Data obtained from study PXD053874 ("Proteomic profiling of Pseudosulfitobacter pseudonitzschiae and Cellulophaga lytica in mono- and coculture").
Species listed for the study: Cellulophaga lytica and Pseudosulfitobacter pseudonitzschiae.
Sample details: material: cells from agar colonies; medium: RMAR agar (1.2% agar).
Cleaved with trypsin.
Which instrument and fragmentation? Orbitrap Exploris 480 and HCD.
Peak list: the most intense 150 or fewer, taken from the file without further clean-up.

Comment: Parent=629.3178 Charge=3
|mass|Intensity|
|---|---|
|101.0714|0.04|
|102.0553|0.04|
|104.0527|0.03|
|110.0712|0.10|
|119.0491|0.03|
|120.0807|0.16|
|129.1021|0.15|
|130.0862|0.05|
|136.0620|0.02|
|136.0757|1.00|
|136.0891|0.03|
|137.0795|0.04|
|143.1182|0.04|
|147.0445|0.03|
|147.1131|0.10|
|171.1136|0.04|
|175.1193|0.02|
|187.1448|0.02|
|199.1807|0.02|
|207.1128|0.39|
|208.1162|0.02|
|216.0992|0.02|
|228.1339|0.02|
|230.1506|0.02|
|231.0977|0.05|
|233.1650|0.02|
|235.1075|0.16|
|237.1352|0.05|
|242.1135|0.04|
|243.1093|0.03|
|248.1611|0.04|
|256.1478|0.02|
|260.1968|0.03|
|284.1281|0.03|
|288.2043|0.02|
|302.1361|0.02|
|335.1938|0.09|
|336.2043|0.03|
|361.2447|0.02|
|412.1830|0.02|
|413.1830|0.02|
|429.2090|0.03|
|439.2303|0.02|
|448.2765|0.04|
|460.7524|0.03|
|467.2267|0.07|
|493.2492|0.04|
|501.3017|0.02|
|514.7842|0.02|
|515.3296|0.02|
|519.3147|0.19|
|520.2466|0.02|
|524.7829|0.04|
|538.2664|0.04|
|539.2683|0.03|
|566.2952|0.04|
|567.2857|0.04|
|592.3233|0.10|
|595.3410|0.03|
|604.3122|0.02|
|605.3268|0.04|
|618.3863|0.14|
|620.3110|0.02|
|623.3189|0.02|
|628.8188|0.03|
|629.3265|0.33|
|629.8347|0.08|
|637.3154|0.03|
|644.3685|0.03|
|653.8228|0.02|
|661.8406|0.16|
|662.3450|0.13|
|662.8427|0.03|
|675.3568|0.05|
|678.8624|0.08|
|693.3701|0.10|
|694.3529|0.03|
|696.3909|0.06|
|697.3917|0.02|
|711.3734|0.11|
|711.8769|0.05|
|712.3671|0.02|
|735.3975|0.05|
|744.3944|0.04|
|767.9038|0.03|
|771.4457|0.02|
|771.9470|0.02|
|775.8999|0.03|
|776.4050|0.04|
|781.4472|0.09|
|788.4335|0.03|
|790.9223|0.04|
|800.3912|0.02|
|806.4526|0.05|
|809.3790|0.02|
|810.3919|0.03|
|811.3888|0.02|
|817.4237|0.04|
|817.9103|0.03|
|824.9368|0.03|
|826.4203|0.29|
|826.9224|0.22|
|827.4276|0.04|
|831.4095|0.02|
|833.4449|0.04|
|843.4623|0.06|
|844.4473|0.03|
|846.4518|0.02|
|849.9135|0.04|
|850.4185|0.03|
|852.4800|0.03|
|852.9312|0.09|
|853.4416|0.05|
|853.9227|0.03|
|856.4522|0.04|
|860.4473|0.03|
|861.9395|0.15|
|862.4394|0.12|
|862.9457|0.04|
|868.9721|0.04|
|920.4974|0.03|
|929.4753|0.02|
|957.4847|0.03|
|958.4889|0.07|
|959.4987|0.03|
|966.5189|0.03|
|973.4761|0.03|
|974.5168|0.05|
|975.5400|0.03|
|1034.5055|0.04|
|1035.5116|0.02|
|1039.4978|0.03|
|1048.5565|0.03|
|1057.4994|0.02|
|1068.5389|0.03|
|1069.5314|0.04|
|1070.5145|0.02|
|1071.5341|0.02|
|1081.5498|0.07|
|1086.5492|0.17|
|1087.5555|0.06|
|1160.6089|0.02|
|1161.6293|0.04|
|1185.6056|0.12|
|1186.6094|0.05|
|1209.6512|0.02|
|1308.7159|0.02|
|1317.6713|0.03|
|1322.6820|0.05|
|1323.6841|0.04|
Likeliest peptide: YATEVHVQDFTFLSTK [99%]
Modified residues: none
Elemental formula: C87H128N20O27
Calculated mass: 1884.9258 Da
Error: +3.1 ppm
Cleavages seen: 15 of 15
Protein: Single-stranded DNA-binding protein (Celly_1026, F0RE93)
Neutral mass: 1884.932 Da
Annotation:
136.0757  imm. Y
207.1128  a2
826.4203  y14²⁺
826.9224  y14²⁺ iso1
1086.5492  y9
661.8406  y11²⁺
235.1075  b2
120.0807  imm. F
129.1021  y1-H2O
861.9395  y15²⁺
662.3450  y11²⁺ iso1
1185.6056  y10
862.4394  y15²⁺ iso1
711.3734  y12²⁺
147.1131  y1
110.0712  imm. H
335.1938  y3
852.9312  y15-H2O²⁺
958.4889  y8
467.2267  int. TEVH
1087.5555  y9 iso1
696.3909  y6
843.4623  y7
711.8769  y12²⁺ iso1
237.1352  int. VH
1322.6820  y11
1186.6094  y10 iso1
231.0977  int. TE
130.0862  y1-NH3
1069.5314  y9-NH3
448.2765  y4
248.1611  y2
776.4050  y13²⁺ iso1
137.0795  imm. Y iso1
101.0714  imm. Q
862.9457  y15²⁺ iso2
817.4237  y14-H2O²⁺
827.4276  y14²⁺ iso2
102.0553  imm. E
1323.6841  y11 iso1
775.8999  y13²⁺
959.4987  y8 iso1
817.9103  y14-NH3²⁺
1068.5389  y9-H2O
595.3410  y5
662.8427  y11²⁺ iso2
336.2043  int. VHV
623.3189  p-H2O³⁺
228.1339  int. VQ
697.3917  y6 iso1
208.1162  a2 iso1
302.1361  int. ATE
230.1506  y2-H2O
800.3912  b7
Likely interfering peptide: AGIHNVTLNQIFKDNAYVGTTLK, charge 4, m/z 630.09; its peaks: y2 260.1968, y3 361.2447, b5 493.2492, y5 519.3147, b6 592.3233, y6 618.3863, b7 693.3701, y7 781.4472, b8 806.4526, y8 852.4800, b9 920.4974, b10 1048.5565, y10 1081.5498, y11 1209.6512